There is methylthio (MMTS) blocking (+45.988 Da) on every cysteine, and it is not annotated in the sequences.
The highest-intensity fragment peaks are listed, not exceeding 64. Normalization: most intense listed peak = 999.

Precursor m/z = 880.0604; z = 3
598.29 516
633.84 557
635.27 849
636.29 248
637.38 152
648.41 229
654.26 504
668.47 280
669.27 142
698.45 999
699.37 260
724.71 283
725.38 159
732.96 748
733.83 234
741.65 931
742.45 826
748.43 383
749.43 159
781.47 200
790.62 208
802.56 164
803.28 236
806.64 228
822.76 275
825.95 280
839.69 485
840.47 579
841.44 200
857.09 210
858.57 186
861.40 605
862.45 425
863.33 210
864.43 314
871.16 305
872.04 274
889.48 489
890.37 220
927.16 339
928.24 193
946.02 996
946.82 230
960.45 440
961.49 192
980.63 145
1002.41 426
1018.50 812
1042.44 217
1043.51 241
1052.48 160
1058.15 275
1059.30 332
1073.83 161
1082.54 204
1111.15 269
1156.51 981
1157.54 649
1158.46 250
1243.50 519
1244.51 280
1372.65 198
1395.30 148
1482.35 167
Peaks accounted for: b11^2 at 698.45 | b16^2 at 946.02 | y10 at 1156.51 | b12^2 at 741.65 | y5 at 635.27 | y10+i at 1157.54 | y7 at 861.40 | b10^2 at 633.84 | y11 at 1243.50 | b9^2 at 598.29 | b15^2 at 889.48 | b14^2 at 839.69 | y8 at 960.45 | b17^2 at 1002.41 | y7+i at 862.45 | y6 at 748.43 | b7 at 927.16 | y9 at 1059.30 | y11+i at 1244.51 | b8 at 1058.15 | y19^2 at 1111.15 | y5+i at 636.29 | b13^2 or y14^2 at 790.62 | y12 at 1372.65 | b7+i at 928.24 | y8+i at 961.49 | b12 at 1482.35 | y6+i at 749.43 | b11 at 1395.30
Best candidate: (ac)-MDEHNEEMHAESPVVLIPELCK
Confidence: 0.99
Modifications: acetylation on the N-terminus
Monoisotopic mass: 2637.1583 Da
Precursor error: +0.4 ppm
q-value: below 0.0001
Source protein: Probable methylthioribulose-1-phosphate dehydratase (BEMITA_LOCUS3251, A0A9P0EZW8)
Protein's organism: Bemisia tabaci
Order not shown by the fragments: M1-E3, H4-E7, P18-K22

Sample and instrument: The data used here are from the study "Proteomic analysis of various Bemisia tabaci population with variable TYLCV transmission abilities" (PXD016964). The material is from Bemisia tabaci. Experimental condition: material: whole adult insects; medium: cotton seedlings. The proteins had been digested by trypsin. Note that the instrument was LTQ Orbitrap Velos. Fragment tolerance: 0.5 m/z.